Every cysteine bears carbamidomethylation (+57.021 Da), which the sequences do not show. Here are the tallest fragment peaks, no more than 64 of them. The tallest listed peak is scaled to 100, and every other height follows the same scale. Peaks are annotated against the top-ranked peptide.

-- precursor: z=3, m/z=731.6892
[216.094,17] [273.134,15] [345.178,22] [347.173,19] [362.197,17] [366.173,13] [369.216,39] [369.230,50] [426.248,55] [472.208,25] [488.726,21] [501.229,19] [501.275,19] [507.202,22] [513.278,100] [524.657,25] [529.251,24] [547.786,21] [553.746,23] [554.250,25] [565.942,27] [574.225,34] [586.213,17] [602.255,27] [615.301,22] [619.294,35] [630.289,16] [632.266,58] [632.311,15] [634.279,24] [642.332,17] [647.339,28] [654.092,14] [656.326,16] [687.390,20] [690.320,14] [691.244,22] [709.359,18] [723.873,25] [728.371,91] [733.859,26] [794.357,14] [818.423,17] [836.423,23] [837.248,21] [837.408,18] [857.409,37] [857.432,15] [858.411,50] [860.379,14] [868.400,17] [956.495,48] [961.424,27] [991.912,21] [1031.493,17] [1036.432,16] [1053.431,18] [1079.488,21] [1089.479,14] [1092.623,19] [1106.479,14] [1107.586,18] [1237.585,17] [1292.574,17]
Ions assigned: 369.230 -> y3 +PPR, 426.248 -> y4 +G, 513.278 -> y5 +S, 728.371 -> y7 +SQ, 857.409 -> y8 +E, 956.495 -> y9 +V, 1031.493 -> y19²⁺, 632.266 -> b6, 860.379 -> b8 +VE, 961.424 -> b9 +T, 1237.585 -> b11 +YL, 857.432 -> y16-H2O²⁺, 1106.479 -> b10-H2O
Candidate peptides:
- MQSDGLVETYLVESQSGPPR (confidence 99%)
Modifications: none
Molecular formula: C93H149N25O34S
Share of listed intensity explained: 33%
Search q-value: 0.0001
Taxon: Caulobacter vibrioides
Order not fixed by the main ion series: Q2-L6, V7-E8, Y10-L11, S14-Q15, P18-R20

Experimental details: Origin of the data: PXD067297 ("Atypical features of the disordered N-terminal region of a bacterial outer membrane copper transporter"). Biological source: Caulobacter vibrioides NA1000. Recorded for this sample: strain: NA1000; medium: PYE. The digest was prepared with trypsin. Instrument: timsTOF Pro.